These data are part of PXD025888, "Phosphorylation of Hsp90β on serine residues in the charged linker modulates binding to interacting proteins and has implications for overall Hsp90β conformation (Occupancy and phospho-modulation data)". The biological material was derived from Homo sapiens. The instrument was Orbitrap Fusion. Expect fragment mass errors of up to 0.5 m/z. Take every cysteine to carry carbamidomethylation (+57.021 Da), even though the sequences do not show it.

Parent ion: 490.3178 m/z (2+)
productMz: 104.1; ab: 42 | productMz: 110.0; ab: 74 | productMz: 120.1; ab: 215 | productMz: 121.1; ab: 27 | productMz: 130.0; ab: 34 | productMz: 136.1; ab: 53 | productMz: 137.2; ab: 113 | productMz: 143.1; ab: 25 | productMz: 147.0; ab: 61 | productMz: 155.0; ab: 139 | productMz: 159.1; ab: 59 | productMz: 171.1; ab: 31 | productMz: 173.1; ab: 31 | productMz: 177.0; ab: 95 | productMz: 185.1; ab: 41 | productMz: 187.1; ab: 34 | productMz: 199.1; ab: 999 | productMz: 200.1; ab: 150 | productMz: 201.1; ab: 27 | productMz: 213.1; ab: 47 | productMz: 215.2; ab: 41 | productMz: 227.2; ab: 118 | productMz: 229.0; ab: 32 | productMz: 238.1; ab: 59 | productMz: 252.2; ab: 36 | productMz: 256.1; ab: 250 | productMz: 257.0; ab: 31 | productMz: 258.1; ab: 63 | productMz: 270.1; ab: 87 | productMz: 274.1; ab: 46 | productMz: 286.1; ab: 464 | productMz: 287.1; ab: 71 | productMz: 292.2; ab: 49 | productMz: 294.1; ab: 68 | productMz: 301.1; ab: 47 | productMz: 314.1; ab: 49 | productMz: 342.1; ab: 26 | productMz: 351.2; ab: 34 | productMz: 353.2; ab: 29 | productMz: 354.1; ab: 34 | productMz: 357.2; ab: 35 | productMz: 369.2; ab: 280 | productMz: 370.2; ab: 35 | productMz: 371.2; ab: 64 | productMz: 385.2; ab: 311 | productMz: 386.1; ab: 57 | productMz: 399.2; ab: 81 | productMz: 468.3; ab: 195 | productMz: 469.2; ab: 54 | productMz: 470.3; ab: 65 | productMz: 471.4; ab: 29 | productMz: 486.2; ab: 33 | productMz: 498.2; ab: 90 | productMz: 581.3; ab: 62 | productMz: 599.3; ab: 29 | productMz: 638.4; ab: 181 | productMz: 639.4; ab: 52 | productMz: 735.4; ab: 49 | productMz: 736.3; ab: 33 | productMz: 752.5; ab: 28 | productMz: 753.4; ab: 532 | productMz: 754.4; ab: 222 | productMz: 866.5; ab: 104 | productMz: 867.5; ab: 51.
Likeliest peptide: LIDGIVLTK(+8.01)
Chance of being right: 99%
Modified residues: a heavy SILAC label on K9 | Chemical formula: C39[13C]6H82N8[15N]2O13 | Calculated monoisotopic mass: 978.6205 Da | Mass error: +0.6 ppm | Bond coverage: 8 of 8 | Protein match: Signal recognition particle receptor subunit alpha (SRPRA, P08240) | Protein positions: 581-589 | Measured neutral mass: 978.621 Da | Stretches of unproven order: none
Assigned peaks: 137.2 is y1-H2O, 155.0 is y1, 199.1 is a2, 227.2 is b2, 238.1 is y2-H2O, 256.1 is y2, 314.1 is a3, 342.1 is b3, 351.2 is y3-H2O, 369.2 is y3, 370.2 is y3 isotope, 371.2 is a4, 399.2 is b4, 468.3 is y4, 469.2 is y4 isotope, 581.3 is y5, 638.4 is y6, 639.4 is y6 isotope, 735.4 is y7-H2O, 753.4 is y7, 754.4 is y7 isotope, 866.5 is y8, 867.5 is y8 isotope